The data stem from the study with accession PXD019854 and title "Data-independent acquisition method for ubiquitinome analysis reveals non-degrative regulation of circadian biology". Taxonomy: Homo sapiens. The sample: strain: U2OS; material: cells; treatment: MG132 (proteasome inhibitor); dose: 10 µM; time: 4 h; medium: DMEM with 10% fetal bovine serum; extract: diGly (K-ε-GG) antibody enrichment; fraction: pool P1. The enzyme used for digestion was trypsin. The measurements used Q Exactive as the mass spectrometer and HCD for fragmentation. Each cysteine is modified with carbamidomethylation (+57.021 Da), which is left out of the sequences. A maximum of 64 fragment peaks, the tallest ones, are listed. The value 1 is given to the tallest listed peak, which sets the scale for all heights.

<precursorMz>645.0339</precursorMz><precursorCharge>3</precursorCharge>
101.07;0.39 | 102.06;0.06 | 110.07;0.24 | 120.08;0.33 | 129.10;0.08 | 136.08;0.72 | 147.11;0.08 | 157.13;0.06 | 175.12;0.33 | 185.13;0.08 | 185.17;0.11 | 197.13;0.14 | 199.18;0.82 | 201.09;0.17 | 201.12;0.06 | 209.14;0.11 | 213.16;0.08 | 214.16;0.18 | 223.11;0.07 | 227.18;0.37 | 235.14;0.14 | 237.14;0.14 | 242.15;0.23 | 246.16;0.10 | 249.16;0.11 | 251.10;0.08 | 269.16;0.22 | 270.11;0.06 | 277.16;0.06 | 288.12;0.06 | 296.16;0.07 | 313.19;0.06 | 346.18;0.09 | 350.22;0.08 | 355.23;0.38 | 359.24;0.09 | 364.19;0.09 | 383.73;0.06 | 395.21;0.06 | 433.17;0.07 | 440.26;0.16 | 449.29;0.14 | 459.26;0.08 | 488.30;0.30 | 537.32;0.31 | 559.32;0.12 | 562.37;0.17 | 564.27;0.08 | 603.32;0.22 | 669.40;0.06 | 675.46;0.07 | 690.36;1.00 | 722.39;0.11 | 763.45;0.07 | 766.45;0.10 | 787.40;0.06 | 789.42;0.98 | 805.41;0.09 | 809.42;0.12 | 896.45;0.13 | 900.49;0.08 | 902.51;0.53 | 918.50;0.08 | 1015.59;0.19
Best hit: ILQIAESYLIVSDK[+114.0429]AR [secure]
Calculated monoisotopic mass: 1932.0680 Da; Mass error: +6.1 ppm; Protein match: Tubulin-specific chaperone D (TBCD, Q9BTW9); Taxon: Homo sapiens
Assigned peaks: {"690.36": "y5", "789.42": "y6", "199.18": "a2", "136.08": "Imm-Y", "902.51": "y7", "101.07": "Imm-Q", "355.23": "b3", "227.18": "b2", "175.12": "y1", "488.30": "y3", "242.15": "internal LQ", "603.32": "y4", "1015.59": "y8", "214.16": "internal LQ-28", "201.09": "internal AE", "185.17": "internal IV-28", "249.16": "internal YL-28", "246.16": "y2", "346.18": "internal SYL-18", "364.19": "internal SYL", "213.16": "internal IV", "918.50": "b8", "251.10": "internal SY", "900.49": "b8-18", "185.13": "internal IA", "223.11": "internal SY-28", "288.12": "internal AES", "395.21": "y6^2+", "270.11": "internal AES-18", "157.13": "internal IA-28", "277.16": "internal YL", "313.19": "internal QIA", "102.06": "Imm-E"}
Likely interfering peptide: HVLVILTDM[+15.9949]SSYAEALR, charge 3, m/z 645.34; its peaks: b2 237.14, b3 350.22, y3 359.24, b4 449.29, y5 559.32, b5 562.37, b6 675.46, y6 722.39, y7 809.42, y8 896.45